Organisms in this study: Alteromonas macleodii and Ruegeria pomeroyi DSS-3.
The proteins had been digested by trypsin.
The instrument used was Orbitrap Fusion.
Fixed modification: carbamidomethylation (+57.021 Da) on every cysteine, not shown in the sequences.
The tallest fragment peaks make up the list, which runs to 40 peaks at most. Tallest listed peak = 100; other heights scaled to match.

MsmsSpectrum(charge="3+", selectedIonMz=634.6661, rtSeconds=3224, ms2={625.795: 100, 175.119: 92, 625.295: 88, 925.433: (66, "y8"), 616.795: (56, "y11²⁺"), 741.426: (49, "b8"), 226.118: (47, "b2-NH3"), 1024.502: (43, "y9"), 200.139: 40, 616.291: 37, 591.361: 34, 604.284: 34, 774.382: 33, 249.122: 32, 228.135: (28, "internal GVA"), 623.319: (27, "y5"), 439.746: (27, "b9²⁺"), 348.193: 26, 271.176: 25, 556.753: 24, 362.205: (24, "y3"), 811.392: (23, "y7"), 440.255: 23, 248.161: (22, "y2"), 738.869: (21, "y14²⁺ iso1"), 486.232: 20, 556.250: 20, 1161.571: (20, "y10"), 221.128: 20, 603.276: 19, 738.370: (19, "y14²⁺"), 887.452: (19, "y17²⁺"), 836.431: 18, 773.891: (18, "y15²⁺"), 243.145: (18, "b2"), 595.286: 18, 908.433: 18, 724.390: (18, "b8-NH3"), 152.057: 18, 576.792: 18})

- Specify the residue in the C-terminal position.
  Lysine (K)

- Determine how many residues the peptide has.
  It contains 18 residues.

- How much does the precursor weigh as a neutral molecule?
  Applying (m/z − 1.00728) × 3 yields 1900.976 Da.

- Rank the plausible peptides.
  KNIASGVAHVNSTFNNTK
Chance of being right: 99%

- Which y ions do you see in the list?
  y2, y3, y5, y7, y8, y9, y10, y11, y14, y15 and y17.

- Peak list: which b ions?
  b2, b8 and b9.